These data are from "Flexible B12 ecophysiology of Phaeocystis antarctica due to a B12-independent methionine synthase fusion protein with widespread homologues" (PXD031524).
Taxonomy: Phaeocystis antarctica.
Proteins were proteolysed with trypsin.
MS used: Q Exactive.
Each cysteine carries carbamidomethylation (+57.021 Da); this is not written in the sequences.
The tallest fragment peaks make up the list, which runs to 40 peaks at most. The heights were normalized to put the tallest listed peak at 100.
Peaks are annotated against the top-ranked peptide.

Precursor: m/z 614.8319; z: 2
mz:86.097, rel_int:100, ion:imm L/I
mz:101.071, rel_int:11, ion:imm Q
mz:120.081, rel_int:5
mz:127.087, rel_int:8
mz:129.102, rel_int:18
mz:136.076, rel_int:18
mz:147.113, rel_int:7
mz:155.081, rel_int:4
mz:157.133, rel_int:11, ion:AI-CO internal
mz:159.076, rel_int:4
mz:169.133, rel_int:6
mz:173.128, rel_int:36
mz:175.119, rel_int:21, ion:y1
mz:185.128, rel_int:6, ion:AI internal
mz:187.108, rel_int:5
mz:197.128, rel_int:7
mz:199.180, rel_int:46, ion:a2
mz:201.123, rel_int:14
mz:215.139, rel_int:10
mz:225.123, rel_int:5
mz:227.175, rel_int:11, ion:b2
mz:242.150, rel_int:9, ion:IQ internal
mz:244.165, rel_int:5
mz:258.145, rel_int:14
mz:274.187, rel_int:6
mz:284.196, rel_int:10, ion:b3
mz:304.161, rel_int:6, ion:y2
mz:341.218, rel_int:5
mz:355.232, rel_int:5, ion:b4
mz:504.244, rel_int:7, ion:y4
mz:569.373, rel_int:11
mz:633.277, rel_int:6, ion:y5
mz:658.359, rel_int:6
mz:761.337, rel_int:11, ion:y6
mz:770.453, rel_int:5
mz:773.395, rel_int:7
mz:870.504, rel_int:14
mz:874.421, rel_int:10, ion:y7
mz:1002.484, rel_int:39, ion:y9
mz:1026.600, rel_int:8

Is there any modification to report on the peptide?
No, none to report.

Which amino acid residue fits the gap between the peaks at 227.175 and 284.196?
The gap amounts to 57.021; the matching residue is glycine (G) at residue mass 57.021.

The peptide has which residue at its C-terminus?
R, arginine.

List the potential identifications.
1) IIGAIQEAEER (prob. 99%)

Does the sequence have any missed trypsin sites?
No missed cleavages.